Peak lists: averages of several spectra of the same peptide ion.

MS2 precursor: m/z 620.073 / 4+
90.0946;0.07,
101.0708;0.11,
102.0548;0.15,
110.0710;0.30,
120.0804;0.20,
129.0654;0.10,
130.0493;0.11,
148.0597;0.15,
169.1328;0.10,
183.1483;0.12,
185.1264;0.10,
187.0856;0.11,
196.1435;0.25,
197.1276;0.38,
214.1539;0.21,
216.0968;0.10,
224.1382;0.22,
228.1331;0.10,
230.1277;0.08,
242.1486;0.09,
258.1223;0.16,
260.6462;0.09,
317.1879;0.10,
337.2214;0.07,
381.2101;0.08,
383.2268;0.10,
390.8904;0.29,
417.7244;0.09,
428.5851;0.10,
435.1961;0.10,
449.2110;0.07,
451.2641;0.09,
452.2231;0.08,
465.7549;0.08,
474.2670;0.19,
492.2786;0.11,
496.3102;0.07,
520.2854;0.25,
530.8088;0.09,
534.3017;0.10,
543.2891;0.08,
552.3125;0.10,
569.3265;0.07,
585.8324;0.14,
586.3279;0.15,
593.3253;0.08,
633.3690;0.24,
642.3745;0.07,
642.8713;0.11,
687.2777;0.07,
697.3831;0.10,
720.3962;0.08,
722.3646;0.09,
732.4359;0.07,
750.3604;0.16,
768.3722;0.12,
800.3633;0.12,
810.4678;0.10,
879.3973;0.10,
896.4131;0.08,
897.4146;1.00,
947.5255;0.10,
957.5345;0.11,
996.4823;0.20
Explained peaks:
y1	148.0597
b2	242.1486
y1-18	130.0493
y14-17(2+)	896.4131
y16-17(2+)	996.4823
b2-18	224.1382
b3-18	337.2214
b4-18	451.2641
b5-18	552.3125
a1	101.0708
a2	214.1539
imm E	102.0548
imm H	110.0710
Sequence: QLINTVHVDM[+57.0215]LIVPLR[+57.0215]DEEE (less likely); else QLINTVH[+57.0215]VDMLIVPLR[+57.0215]DEEE (less likely); else QLINTVHVDMLIVPLR[+57.0215]DEE[+57.0215]E (less likely)
Too few site-determining ions to place the modification firmly.

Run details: Species of origin: Escherichia coli. Fragmentation was done with HCD.